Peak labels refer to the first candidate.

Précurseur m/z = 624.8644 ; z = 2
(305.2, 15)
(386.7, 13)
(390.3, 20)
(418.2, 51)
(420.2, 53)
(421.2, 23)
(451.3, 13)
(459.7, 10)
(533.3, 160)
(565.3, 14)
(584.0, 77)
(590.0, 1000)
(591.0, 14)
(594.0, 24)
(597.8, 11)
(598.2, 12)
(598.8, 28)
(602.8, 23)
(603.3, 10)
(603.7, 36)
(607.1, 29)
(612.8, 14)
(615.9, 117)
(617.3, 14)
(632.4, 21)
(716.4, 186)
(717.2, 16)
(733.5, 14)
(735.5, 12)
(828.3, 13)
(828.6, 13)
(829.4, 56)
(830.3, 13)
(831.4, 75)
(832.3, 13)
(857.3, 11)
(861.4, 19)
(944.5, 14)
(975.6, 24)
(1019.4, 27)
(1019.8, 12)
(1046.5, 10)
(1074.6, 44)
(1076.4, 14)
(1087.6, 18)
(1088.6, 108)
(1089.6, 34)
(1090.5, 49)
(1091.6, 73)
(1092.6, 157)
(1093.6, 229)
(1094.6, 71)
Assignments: 716.4 [y8], 533.3 [b2], 615.9 [prec-H2O²⁺], 831.4 [y9], 418.2 [b1], 1074.6 [b9], 975.6 [b8], 632.4 [b3], 717.2 [y8 M+1], 832.3 [y9 M+1]
Best hit: [+304.2071]-IDVTGAGGVR
Conf.: 0.99
Modifications: a TMTpro tag on the N-terminus; Calculated monoisotopic mass: 1247.7158 Da; Matched intensity: 23%; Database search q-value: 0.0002; Stretches of unproven order: T4-G8

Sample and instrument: This sample is of Streptomyces formicae origin. Recorded for this sample: material: whole-cell biomass; medium: SFM agar; time: 5 days growth. Proteins were proteolysed with trypsin. How were the spectra acquired? On Orbitrap Eclipse, using CID. MS2 resolution: low (0.5 m/z tolerance).